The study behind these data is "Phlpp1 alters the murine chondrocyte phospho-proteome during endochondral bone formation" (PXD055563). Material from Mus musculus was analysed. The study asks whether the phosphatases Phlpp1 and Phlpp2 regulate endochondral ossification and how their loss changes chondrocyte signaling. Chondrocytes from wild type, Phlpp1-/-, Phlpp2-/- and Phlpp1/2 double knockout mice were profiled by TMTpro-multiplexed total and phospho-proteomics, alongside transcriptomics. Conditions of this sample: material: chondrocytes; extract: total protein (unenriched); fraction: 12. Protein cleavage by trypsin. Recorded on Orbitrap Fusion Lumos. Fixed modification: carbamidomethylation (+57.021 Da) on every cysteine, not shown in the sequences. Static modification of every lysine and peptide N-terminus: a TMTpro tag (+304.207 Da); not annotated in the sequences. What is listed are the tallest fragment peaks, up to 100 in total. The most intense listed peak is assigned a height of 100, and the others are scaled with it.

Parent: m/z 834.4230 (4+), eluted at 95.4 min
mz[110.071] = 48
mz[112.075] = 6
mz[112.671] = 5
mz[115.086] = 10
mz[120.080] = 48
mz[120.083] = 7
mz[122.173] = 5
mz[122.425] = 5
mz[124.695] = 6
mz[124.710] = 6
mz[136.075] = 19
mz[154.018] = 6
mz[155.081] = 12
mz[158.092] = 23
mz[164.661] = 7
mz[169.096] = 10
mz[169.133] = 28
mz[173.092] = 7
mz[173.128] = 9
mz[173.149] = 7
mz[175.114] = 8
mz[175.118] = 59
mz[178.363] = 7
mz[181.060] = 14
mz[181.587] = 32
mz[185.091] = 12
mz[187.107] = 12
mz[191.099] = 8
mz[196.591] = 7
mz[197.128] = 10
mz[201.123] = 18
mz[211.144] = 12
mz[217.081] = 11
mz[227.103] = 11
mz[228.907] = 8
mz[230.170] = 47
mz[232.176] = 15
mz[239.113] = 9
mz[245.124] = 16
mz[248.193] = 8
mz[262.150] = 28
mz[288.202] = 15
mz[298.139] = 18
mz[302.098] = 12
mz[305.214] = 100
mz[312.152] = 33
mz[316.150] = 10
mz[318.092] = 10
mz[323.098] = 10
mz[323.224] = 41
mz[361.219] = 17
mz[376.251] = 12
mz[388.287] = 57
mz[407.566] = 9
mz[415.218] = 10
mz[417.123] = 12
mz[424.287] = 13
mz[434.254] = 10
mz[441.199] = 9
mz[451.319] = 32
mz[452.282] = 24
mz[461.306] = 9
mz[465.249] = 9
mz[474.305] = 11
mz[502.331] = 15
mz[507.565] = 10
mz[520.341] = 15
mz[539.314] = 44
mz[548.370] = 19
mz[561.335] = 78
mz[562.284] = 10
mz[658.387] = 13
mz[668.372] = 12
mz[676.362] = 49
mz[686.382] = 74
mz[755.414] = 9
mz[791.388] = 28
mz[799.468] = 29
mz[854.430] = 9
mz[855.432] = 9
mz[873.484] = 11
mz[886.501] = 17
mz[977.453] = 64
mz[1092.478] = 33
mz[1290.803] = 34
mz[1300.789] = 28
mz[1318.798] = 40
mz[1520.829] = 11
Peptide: FSFLSKPVDENNQQDGEDDSLVSR
Confidence: very strong, 99%
Modified residues: only the fixed ones | Theoretical neutral mass: 3333.6610 Da | Precursor mass error: +0.6 ppm | Cleavages seen: 15 of 23 | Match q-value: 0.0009 | Order not fixed by the main ion series: P7-Q14, G16-E17
Ion assignments:
- 175.118: y1 +R
- 262.150: y2 +S
- 361.219: y3 +V
- 474.305: y4 +L
- 561.335: y5 +S
- 676.362: y6 +D
- 791.388: y7 +D
- 977.453: y9 +GE
- 1092.478: y10 +D
- 452.282: b1 +F
- 539.314: b2 +S
- 686.382: b3 +F
- 799.468: b4 +L
- 886.501: b5 +S
- 1318.798: b6 +K
- 158.092: y1-NH3
- 245.124: y2-NH3
- 668.372: b3-H2O
- 1300.789: b6-H2O
- 424.287: a1
- 658.387: a3
- 1290.803: a6
- 169.096: internal VS-H2O
- 169.133: internal PV-CO
- 173.128: internal LS-CO
- 187.107: internal VS
- 197.128: internal PV
- 201.123: internal LS
- 298.139: internal DSL-H2O
- 302.098: internal DGE
- 316.150: internal DSL
- 318.092: internal DDS
- 415.218: internal DSLV
- 417.123: internal DGED
- 441.199: internal PVDE
- 502.331: internal SK-H2O
- 520.341: internal SK
- 120.080: imm. F
- 305.214: whole tag